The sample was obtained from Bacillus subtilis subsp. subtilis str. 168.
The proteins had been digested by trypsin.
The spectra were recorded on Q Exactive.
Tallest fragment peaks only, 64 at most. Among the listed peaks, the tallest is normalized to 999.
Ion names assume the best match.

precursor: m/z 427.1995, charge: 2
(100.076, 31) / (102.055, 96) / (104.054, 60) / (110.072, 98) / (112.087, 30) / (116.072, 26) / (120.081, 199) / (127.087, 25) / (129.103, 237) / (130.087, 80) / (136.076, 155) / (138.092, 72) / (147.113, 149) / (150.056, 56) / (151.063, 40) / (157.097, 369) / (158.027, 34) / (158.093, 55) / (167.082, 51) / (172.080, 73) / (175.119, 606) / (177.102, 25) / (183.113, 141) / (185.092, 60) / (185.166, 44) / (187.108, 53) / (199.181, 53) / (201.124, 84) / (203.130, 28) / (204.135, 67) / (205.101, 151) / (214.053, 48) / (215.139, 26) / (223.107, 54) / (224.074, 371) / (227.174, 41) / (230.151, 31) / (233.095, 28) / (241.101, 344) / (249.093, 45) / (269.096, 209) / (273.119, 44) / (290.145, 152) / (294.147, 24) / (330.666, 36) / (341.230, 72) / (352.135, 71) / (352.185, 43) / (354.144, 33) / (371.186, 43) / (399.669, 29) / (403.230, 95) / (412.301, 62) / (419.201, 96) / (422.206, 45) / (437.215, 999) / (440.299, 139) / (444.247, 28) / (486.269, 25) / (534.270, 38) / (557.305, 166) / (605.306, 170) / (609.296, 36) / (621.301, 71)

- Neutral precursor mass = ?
  Take the m/z, subtract 1.00728, multiply what remains by 2, and you get 852.384 Da.

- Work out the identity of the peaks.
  {"y1+ +R": 175.119, "y2+ +D": 290.145, "y3+ +L": 403.230, "y4+ +M": 534.270, "y5+ +A": 605.306, "b2+ +TM[Oxidation]": 249.093, "y1-NH3+": 158.093, "y2-NH3+": 273.119, "b2-CH4SO+": 185.092, "M immonium": 104.054, "R-NH3 immonium": 112.087}

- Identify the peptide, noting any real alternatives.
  {"TM[Oxidation]AMLDR": "95%"}

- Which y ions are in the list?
  y1, y2, y3, y4 and y5.

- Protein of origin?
  Protein translocase subunit SecA (secA, P28366), residues 554 to 560.

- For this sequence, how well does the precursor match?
  The calculated m/z equals 427.1990; accordingly, the error equals +1.3 ppm.